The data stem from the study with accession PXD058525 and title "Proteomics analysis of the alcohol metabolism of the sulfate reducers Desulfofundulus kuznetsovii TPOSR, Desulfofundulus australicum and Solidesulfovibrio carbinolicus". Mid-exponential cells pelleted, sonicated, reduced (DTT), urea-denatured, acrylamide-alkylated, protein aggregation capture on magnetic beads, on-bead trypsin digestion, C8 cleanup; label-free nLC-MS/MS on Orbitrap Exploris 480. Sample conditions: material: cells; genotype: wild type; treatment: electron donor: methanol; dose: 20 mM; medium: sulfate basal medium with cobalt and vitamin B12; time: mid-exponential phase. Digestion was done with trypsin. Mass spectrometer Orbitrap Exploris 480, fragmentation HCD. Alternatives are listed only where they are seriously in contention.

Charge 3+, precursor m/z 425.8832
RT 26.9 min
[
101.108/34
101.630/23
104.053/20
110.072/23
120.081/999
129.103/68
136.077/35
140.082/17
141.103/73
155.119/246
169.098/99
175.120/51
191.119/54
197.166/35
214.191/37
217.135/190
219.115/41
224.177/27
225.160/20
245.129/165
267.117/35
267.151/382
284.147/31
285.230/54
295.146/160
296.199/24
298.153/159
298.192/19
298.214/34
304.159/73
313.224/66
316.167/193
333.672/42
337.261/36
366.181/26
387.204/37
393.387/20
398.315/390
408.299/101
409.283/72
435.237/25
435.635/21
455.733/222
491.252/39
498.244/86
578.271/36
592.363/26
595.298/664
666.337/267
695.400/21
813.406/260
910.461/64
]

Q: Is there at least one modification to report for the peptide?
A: Modifications to report: none.

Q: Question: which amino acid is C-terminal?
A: The residue is arginine (R).

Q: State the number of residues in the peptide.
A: Residue count: 11.

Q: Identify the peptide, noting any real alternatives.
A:
1. FFAPFAPGHER: secure, 99%

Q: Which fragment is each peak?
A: 175.120 y(1) | 498.244 y(4) | 595.298 y(5) | 298.153 y(5)++ | 666.337 y(6) | 333.672 y(6)++ | 813.406 y(7) | 910.461 y(8) | 455.733 y(8)++ | 304.159 y(8)+++ | 491.252 y(9)++ | 295.146 b(2) | 366.181 b(3) | 578.271 y(5)-NH3 | 267.151 a(2) | 141.103 AP-CO internal | 169.098 AP internal | 191.119 FA-CO internal | 217.135 PF-CO internal | 219.115 FA internal | 245.129 PF internal | 316.167 FAP internal | 387.204 APFA internal | 110.072 imm. H | 120.081 imm. F